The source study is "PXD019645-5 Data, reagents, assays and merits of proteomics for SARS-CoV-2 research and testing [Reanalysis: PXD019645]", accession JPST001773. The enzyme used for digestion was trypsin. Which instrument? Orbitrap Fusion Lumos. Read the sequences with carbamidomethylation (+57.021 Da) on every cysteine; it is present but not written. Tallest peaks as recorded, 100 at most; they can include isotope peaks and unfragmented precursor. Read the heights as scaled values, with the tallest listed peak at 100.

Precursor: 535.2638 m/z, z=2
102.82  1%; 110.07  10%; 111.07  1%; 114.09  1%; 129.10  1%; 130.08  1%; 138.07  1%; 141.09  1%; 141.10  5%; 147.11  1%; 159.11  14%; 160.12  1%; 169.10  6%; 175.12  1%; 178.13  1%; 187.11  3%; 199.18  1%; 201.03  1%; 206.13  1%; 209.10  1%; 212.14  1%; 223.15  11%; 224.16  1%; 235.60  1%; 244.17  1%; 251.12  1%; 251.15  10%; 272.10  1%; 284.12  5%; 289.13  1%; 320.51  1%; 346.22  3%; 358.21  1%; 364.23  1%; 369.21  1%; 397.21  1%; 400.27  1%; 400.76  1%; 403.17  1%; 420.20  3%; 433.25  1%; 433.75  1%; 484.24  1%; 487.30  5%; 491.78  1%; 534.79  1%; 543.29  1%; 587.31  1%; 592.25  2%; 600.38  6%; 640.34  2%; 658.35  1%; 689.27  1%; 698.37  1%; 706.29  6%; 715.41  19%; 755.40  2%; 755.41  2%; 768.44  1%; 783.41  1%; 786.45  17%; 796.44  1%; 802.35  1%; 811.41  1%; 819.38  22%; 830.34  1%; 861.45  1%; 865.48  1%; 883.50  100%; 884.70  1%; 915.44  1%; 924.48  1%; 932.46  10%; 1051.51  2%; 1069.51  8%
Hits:
* HLLNGDNMR: near certain
Theoretical neutral mass: 1068.5135 Da | Error: -0.4 ppm | Intensity explained: 30% | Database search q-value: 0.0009 | Observed mass: 1068.513 Da
Ions assigned: 110.07 [imm. H], 111.07 [imm. H+i], 175.12 [y1], 223.15 [a2], 224.16 [a2+i], 251.15 [b2], 289.13 [y2-NH3], 346.22 [b3-H2O], 364.23 [b3], 403.17 [y3-NH3], 420.20 [y3], 592.25 [y5], 689.27 [y6-NH3], 706.29 [y6], 802.35 [y7-NH3], 819.38 [y7], 932.46 [y8], 1069.51 [prec]